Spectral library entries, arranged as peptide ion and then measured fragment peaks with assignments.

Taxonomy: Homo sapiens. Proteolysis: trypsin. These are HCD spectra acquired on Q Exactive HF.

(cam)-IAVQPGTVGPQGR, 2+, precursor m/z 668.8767
96.49	5	?
98.10	4	?
101.07	6	immonium Q
110.07	5	?
120.08	3	?
129.07	3	?
129.10	8	?
130.09	3	?
136.08	6	?
143.12	63	a1
147.11	7	?
169.13	3	?
171.11	3	b1
175.12	6	y1
196.15	3	?
197.13	8	?
214.16	57	a2
215.16	4	?
226.12	3	internal QP
228.14	6	internal VQ
242.15	84	b2
333.22	5	?
341.14	2	?
341.22	25	b3
358.24	3	?
360.16	2	?
434.73	5	y9++
457.25	3	y4
467.22	3	?
469.28	4	b4
484.73	8	?
489.76	7	y10-H2O++
514.28	14	y5
515.27	4	?
527.27	3	?
529.28	2	?
612.31	4	?
613.34	6	y6
627.32	3	?
628.31	5	?
659.33	6	?
676.32	4	?
714.38	3	?
743.34	7	?
771.41	5	y8
818.43	2	?
837.40	3	?
850.45	2	y9-H2O
851.44	4	y9-NH3
868.47	100	y9
968.47	5	?
971.46	4	?
978.51	5	y10-H2O
979.50	11	y10-NH3
980.49	4	?
996.53	23	y10
1023.46	3	?
1030.49	3	?
1035.45	3	?
1094.49	4	?
1095.59	26	y11
1096.58	14	?
1166.64	7	y12
1167.61	4	?
Conf.: 85%

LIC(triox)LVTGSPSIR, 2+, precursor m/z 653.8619
101.07	6	?
102.06	6	?
110.07	10	?
112.08	4	?
120.08	40	?
129.10	13	?
130.09	4	?
136.08	14	?
141.10	4	?
143.12	13	?
147.11	10	?
157.13	5	?
171.11	5	?
173.13	5	internal VT-CO
175.12	25	y1
183.11	4	internal VT-H2O
185.09	4	internal SP
185.13	4	?
185.17	6	?
187.15	6	?
197.13	6	?
199.18	31	a2
200.14	4	?
201.12	6	internal VT
207.11	5	?
215.14	7	?
227.18	20	b2
243.14	4	?
270.22	30	?
288.20	5	y2
296.20	19	?
364.15	5	internal C(triox)LV
378.17	39	b3
381.29	4	?
409.28	18	?
455.26	4	y4-NH3
463.26	19	a4
465.21	4	?
472.29	25	y4
473.29	5	?
477.24	4	internal IC(triox)LV
491.26	18	b4
492.25	4	?
559.32	7	y5
589.28	5	?
616.35	41	y6
635.33	5	?
636.33	4	?
645.37	4	?
650.32	4	?
699.37	5	y7-H2O
700.37	5	y7-NH3
717.39	100	y7
734.35	4	?
737.36	4	?
772.42	4	?
778.39	5	?
798.44	5	y8-H2O
799.43	4	y8-NH3
816.46	58	y8
831.46	4	?
845.51	4	?
873.43	7	?
929.53	6	?
Conf.: 90%

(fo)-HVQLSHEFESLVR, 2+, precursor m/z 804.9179
120.08	14	immonium F
129.10	13	?
136.08	12	?
143.12	11	?
147.11	10	?
159.09	18	?
166.06	89	b1
175.12	47	y1
199.18	9	?
227.18	7	?
228.14	8	internal VQ
237.14	32	a2
247.12	15	b2-H2O
265.13	68	b2
274.19	7	y2
282.16	17	?
359.21	23	?
365.20	16	a3
375.18	17	b3-H2O
393.19	100	b3
472.28	10	?
474.31	24	y4
478.28	10	a4
488.26	9	b4-H2O
506.27	36	b4
552.28	8	y9++
575.30	16	b5-H2O
593.30	13	b5
602.78	7	b10-H2O++
603.34	9	?
604.32	7	?
663.85	13	y11-H2O++
664.34	23	y11-NH3++
672.85	7	y11++
673.35	8	y11++ iso1
691.78	8	?
712.36	8	b6-H2O
722.40	14	y12++
722.88	12	?
727.39	9	?
730.36	7	b6
740.44	20	?
741.44	29	?
750.42	28	y6
782.39	6	?
787.41	17	?
790.42	6	?
790.92	16	?
795.91	68	prec-H2O++
796.41	78	prec-NH3++
859.41	11	b7
861.43	7	?
879.46	31	y7
1016.52	52	y8
1018.55	8	?
1085.54	9	y9-H2O
1103.56	99	y9
1135.54	7	b9
1143.60	8	?
1216.65	53	y10
1217.62	34	?
1218.61	10	?
1327.66	12	y11-NH3
1344.70	38	y11
Conf.: 90%